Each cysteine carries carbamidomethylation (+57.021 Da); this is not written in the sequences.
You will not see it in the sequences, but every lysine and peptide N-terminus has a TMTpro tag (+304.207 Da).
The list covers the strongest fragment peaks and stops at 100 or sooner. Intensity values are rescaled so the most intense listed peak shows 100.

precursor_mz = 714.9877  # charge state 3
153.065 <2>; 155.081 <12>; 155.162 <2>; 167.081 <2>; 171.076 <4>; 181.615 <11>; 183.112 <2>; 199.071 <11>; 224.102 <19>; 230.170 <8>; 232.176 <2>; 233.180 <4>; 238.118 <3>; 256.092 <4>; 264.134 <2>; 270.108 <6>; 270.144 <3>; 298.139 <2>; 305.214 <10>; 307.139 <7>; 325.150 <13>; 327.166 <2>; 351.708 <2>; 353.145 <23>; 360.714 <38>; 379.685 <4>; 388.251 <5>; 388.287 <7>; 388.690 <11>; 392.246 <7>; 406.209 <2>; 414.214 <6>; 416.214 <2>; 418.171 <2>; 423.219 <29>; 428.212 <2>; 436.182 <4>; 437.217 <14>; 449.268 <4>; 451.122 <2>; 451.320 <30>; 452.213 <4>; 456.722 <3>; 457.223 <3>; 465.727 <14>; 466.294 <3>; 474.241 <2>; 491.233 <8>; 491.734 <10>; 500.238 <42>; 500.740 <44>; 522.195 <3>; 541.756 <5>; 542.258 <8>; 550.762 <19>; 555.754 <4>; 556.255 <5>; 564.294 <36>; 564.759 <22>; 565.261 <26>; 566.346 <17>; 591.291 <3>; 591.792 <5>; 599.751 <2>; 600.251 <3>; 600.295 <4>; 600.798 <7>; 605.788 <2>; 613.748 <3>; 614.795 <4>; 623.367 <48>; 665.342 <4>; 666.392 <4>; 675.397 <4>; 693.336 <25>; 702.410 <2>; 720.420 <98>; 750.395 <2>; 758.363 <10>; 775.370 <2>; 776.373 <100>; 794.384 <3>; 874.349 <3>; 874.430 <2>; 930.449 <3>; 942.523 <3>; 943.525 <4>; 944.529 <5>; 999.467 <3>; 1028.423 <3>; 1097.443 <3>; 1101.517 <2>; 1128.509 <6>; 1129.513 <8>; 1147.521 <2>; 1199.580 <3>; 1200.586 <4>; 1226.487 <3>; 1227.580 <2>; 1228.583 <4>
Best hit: SGDET[Phospho]PGS[Phospho]EVPGDK, probability 0.99
Bonds covered: 10 of 13
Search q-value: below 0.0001
Source protein: Heterogeneous nuclear ribonucleoprotein U-like protein 2 (HNRNPUL2, Q1KMD3)
Residues: 161-174
Neutral mass: 2141.941 Da
Explained peaks: internal PG = 155.081, internal PGD = 270.108, cleaved tag = 305.214, y4-18^2 = 351.708, y4^2 = 360.714, b1 = 392.246, b2 = 449.268, internal PGS[Phospho]E = 451.122, y1 = 451.320, b3 = 564.294, y2 = 566.346, y3 = 623.367, a4 = 665.342, b4 = 693.336, y4-18 = 702.410, y4 = 720.420, b5-98 = 776.373, b5 = 874.349, b7-98 = 930.449, b7 = 1028.423, b8-98 = 1097.443, b9-98 = 1226.487

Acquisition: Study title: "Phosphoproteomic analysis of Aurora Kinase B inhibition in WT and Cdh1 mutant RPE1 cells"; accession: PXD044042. Sample organism: Homo sapiens. The sample: strain: RPE1; material: cells; tmt mix: wild type and Cdh1 mutant, barasertib and untreated. Cleaved with trypsin. Fragmentation by HCD; spectra measured on Orbitrap Eclipse.